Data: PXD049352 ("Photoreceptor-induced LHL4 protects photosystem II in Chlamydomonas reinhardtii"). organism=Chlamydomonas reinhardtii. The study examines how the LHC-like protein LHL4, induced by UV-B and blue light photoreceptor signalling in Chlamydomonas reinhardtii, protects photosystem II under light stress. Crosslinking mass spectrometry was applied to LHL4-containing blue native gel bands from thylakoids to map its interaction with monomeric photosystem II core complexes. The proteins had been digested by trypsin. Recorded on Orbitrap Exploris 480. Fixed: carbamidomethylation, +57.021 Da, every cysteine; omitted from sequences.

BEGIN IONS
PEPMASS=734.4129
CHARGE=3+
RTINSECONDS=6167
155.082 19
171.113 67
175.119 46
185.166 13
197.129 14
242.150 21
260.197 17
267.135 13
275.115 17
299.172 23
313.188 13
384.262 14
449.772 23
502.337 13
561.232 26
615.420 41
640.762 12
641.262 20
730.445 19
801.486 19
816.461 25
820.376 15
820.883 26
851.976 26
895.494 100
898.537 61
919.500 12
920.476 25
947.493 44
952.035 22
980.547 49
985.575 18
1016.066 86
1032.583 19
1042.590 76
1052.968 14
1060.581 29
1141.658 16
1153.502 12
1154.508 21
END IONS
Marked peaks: no ion series assigned
Peptide call: no reliable match